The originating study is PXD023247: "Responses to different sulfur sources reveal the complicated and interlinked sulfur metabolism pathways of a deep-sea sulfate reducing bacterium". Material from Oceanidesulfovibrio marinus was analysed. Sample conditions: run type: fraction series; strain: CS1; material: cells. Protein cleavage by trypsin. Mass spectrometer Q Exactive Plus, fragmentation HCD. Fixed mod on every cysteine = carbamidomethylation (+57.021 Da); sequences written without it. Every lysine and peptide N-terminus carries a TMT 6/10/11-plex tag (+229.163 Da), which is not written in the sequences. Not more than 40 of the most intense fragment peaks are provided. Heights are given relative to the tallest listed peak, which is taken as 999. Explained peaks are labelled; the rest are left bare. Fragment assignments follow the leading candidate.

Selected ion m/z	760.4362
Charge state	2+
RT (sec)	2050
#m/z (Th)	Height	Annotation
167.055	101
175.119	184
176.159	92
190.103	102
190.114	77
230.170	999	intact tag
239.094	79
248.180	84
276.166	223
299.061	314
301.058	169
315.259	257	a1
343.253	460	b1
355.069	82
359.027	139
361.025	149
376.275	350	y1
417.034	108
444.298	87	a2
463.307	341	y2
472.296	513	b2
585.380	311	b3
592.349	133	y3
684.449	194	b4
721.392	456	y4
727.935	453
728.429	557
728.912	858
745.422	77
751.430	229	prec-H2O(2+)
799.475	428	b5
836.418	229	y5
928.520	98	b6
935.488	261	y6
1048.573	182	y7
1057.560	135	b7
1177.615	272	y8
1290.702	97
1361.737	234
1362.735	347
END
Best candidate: IEIVDEESK (confidence 99%)
Modified residues: only the fixed ones
Elemental formula: C61[13C]8H116N12[15N]2O23
Calculated mass: 1518.8547 Da
Precursor error: +2.1 ppm
Explained intensity: 57%
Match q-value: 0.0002
Source protein: DUF190 domain-containing protein (DQK91_07210, A0A6P1ZK95)
Taxon: Oceanidesulfovibrio marinus
Order not fixed by the main ion series: none